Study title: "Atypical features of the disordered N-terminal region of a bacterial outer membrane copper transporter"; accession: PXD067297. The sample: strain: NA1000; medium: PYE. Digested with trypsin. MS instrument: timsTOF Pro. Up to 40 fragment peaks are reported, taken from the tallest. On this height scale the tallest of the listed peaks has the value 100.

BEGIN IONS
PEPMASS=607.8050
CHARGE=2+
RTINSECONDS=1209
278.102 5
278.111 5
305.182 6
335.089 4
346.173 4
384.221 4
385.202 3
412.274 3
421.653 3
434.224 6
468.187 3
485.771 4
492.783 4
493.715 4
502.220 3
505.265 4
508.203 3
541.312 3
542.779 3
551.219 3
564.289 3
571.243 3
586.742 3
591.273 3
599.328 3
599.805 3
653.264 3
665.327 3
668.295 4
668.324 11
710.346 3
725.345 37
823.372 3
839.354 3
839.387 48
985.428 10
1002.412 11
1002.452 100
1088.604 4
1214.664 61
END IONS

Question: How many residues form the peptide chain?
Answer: A total of 11 residues.

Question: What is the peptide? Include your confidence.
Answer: VIYNGYAEASK
Est. probability: 0.99

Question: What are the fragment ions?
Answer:
278.111,int. YN
305.182,y3
434.224,y4
505.265,y5
668.324,y6
710.346,b6
725.345,y7
839.387,y8
985.428,y9-NH3
1002.452,y9

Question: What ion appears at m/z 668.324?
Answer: Peak m/z 668.324 -> y6: the last 6 residues (YAEASK), charge 1+.

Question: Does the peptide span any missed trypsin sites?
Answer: Zero missed sites.